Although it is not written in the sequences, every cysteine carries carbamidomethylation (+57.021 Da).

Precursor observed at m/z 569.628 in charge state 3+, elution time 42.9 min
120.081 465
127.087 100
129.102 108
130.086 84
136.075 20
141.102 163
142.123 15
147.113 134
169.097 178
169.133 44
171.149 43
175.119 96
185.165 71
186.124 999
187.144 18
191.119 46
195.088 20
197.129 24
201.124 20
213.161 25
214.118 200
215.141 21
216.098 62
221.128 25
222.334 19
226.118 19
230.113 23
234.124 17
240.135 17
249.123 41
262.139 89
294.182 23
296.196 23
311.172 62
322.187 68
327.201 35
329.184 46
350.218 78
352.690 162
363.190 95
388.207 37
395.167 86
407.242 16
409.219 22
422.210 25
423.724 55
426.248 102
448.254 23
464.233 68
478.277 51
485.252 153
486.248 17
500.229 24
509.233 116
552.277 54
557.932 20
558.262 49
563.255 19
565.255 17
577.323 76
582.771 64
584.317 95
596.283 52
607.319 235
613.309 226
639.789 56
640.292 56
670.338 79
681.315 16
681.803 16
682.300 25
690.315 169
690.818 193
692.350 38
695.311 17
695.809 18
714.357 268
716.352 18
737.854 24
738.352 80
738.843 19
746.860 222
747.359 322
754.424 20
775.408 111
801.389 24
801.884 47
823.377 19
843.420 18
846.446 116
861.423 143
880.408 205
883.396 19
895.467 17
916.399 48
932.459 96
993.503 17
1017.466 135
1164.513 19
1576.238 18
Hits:
  IVHGAEPAAFTQYFR, almost certain, 99%
Modified residues: none; Elemental formula: C80H115N21O21; Calculated mass: 1705.8576 Da; Species: Psylliodes chrysocephalus; Observed mass: 1705.862 Da
Annotated peaks:
  120.08 imm F
  714.36 y5
  607.32 b6
  613.31 y4
  352.69 b7++
  485.25 y3
  861.42 y6
  846.45 b9
  775.41 b8
  932.46 y7
  175.12 y1
  395.17 internal HGAE
  350.22 b3
  185.17 a2
  322.19 y2
  423.72 b9++
  596.28 y4-NH3
  478.28 b5
  388.21 b8++
  213.16 b2
  422.21 y6-H2O++
  136.08 imm Y
  843.42 y6-H2O
  240.14 internal PAA
  407.24 b4
Probably mixed in: NVLTNFHGMDLTTDK (3+, m/z 569.28): y1 147.11, b2 214.12, y2 262.14, b3 327.20, y3 363.19, y4 464.23, y6 692.35, y8 880.41, y9 1017.47

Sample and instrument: Species sampled: Psylliodes chrysocephalus. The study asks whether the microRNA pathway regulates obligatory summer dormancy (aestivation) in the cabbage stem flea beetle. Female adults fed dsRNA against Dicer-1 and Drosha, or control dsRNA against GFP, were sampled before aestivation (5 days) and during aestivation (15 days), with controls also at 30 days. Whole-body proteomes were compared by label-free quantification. The sample: material: whole body, adult females (pool of 4). Proteins were subjected to digestion with trypsin. The mass spectrometer used was Q Exactive, with HCD as the fragmentation method.